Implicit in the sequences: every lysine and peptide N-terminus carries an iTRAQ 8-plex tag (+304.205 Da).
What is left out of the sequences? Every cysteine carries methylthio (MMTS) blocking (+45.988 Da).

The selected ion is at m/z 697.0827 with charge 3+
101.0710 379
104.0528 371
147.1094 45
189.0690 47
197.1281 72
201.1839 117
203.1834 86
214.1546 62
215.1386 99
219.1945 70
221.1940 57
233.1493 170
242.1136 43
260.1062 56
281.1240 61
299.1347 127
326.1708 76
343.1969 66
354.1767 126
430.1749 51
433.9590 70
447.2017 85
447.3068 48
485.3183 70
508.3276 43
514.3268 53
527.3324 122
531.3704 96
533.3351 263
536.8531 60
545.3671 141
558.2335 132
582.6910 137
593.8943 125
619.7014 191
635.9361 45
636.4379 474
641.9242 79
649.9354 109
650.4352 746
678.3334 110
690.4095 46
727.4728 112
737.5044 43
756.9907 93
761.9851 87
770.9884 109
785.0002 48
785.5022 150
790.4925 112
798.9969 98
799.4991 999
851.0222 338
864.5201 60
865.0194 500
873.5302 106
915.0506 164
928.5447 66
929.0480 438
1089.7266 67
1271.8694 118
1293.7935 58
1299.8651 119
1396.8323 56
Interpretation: KRPVPIPGSGMQLT [0.99]
Mods: only the fixed ones
Chemical formula: C79[13C]14H161N25[15N]2O24S
Precursor error: -3.6 ppm
Bond coverage: 10 of 13
Precursor neutral mass: 2088.226 Da
Peak identities:
101.0710 379 imm. Q
104.0528 371 imm. M
147.1094 45 none
189.0690 47 int(GM)
197.1281 72 int(PV)
201.1839 117 none
203.1834 86 none
214.1546 62 none
215.1386 99 y2-18
219.1945 70 none
221.1940 57 none
233.1493 170 y2
242.1136 43 int(PGS)
260.1062 56 int(MQ)
281.1240 61 none
299.1347 127 int(PGSG)
326.1708 76 none
343.1969 66 y3-18
354.1767 126 none
430.1749 51 int(PGSGM)
433.9590 70 none
447.2017 85 none
447.3068 48 b2^2
485.3183 70 none
508.3276 43 none
514.3268 53 none
527.3324 122 none
531.3704 96 none
533.3351 263 none
536.8531 60 b4-17^2
545.3671 141 b4^2
558.2335 132 int(PGSGMQ)
582.6910 137 none
593.8943 125 b5^2
619.7014 191 none
635.9361 45 none
636.4379 474 none
641.9242 79 b6-17^2
649.9354 109 none
650.4352 746 b6^2
678.3334 110 none
690.4095 46 none
727.4728 112 b8^2
737.5044 43 b1
756.9907 93 none
761.9851 87 b9-18^2
770.9884 109 b9^2
785.0002 48 none
785.5022 150 none
790.4925 112 b10-18^2
798.9969 98 none
799.4991 999 b10^2
851.0222 338 none
864.5201 60 none
865.0194 500 b11^2
873.5302 106 none
915.0506 164 none
928.5447 66 none
929.0480 438 b12^2
1089.7266 67 b4
1271.8694 118 a6
1293.7935 58 none
1299.8651 119 b6
1396.8323 56 none

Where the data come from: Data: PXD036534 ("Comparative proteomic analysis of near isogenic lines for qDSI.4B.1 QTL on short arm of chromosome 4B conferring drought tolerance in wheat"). The origin of the sample is Triticum aestivum. Peptides were produced with trypsin as the protease. Run on Q Exactive HF.